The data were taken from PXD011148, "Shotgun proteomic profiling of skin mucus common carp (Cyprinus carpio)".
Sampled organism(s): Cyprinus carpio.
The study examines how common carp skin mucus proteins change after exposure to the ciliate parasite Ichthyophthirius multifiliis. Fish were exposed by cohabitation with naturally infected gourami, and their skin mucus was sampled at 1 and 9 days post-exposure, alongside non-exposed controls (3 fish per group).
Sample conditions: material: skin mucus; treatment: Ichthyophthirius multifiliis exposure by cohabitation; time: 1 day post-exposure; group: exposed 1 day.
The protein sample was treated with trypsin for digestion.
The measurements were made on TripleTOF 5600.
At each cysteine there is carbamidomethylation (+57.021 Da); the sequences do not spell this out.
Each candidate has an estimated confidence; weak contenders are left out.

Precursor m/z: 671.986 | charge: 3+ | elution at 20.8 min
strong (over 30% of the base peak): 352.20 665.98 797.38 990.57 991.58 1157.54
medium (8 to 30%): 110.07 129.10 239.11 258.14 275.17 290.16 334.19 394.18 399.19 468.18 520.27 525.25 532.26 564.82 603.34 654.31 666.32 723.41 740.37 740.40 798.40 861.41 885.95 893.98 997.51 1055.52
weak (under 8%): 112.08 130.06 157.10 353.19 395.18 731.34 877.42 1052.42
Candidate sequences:
1. QDGKIEWCTVGHAEQQK (confidence 0.90)
Modifications: only the fixed ones; Chemical formula: C85H132N26O29S; Monoisotopic mass: 2012.9374 Da; Intensity explained: 41%; Order not shown by the fragments: Q1-D2, G3-W7, T9-V10, H12-Q15, Q16-K17
What each peak is:
mz,ion
797.38,y7
665.98,p-H2O^3
1157.54,y10
740.37,y6
129.10,y1-H2O
666.32,p-NH3^3
885.95,y15^2
997.51,y9
654.31,b6-NH3
110.07,H immonium
399.19,y7^2
258.14,y2-NH3
275.17,y2
877.42,y15-NH3^2